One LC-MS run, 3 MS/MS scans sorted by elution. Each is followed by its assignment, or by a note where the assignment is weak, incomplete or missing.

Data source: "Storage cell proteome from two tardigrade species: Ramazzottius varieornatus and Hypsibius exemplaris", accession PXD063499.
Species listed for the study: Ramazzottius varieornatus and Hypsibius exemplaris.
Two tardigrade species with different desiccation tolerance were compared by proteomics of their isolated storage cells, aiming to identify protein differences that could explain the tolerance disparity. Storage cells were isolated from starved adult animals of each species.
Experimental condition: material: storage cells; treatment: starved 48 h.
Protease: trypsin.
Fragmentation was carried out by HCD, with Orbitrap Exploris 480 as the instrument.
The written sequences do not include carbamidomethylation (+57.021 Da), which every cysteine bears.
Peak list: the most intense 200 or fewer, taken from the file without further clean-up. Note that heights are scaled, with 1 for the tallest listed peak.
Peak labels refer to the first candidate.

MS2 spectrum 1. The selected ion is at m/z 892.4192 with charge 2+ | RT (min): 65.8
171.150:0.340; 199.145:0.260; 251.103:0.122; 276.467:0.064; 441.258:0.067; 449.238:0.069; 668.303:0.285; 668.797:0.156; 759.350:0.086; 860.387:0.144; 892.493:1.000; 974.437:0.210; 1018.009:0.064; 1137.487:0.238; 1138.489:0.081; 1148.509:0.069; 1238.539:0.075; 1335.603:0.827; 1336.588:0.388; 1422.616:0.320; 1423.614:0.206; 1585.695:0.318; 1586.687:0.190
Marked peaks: 759.350: y6, 860.387: y7, 974.437: y8, 1137.487: y9, 1238.539: y10, 1335.603: y11, 668.303: y11^2+, 1422.616: y12, 1585.695: y13, 199.145: b2, 449.238: b4, 171.150: a2, 251.103: int. YS, 1138.489: y9 13C, 1423.614: y12 13C, 1586.687: y13 13C
First choice: VVYSPTYNTYNSYGR
Confidence: secure, 99%
Close rivals: none close
Monoisotopic mass: 1782.8213 Da
Error: +1.4 ppm
Backbone bonds with an ion: 8 of 14

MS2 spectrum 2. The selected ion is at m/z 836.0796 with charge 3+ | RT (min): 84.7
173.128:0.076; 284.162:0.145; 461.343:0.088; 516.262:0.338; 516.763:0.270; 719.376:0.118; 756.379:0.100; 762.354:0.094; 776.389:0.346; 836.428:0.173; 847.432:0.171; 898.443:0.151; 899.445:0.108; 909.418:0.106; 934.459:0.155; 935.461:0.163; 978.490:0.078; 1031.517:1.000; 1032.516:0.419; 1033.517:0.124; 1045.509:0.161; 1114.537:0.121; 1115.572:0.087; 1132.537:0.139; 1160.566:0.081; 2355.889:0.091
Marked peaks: 719.376: y7, 776.389: y8, 847.432: y9, 934.459: y10, 1031.517: y11, 516.262: y11^2+, 1160.566: y12, 756.379: b7, 898.443: b9, 1045.509: b10, 1132.537: b11, 1114.537: b11-H2O, 516.763: y11^2+ 13C, 899.445: b9 13C, 935.461: y10 13C, 1032.516: y11 13C, 1033.517: y11 13C2
First choice: LATGEHFAAFSLTEPSAGSDAASIR
Confidence: probable, 90%
Close rivals: none close
Monoisotopic mass: 2505.2136 Da
Error: +1.4 ppm
Backbone bonds with an ion: 10 of 24
Taxon: Ramazzottius varieornatus

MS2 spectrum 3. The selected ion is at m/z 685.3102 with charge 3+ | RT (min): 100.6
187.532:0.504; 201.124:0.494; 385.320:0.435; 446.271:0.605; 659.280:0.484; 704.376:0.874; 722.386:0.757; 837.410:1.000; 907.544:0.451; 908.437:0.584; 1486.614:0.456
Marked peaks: 446.271: y4, 722.386: y6, 837.410: y7, 908.437: y8, 704.376: y6-H2O, 201.124: int. LS
First choice: EMDILDNSNNADFEALSR
Confidence: uncertain, 60%
Close rivals: none close